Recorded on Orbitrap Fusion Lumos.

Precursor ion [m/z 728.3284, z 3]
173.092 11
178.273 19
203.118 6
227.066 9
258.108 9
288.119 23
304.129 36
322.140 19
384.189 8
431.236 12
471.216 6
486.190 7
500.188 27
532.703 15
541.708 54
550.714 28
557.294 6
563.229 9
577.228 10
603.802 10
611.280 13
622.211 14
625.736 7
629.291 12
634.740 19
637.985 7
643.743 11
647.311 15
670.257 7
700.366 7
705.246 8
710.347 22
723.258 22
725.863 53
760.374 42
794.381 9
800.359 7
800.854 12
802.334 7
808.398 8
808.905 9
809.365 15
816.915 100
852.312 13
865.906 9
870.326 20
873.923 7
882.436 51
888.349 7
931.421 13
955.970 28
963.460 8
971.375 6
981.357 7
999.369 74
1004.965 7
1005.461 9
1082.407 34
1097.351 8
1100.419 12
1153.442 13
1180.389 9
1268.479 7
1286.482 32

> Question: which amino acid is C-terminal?
That is arginine (R).

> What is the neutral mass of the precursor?
By the relation M = (m/z − 1.00728) × 3, M is 2181.963 Da.

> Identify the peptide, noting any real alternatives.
{"SSFMLS[Phospho]PFRQQFTDNAAR": "99%"}

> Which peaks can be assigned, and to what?
304.129 (b3-H2O); 322.140 (b3); 431.236 (y4); 603.802 (y10++); 647.311 (y6); 725.863 (y12++); 760.374 (y13-H3PO4++); 794.381 (y7); 800.359 (y13-H2O++); 800.854 (y13-NH3++); 809.365 (y13++); 816.915 (y14-H3PO4++); 865.906 (y14++); 882.436 (y15-H3PO4++); 931.421 (y15++)

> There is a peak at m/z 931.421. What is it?
Peak m/z 931.421 -> y15++: the last 15 residues (MLSPFRQQFTDNAAR), charge 2+.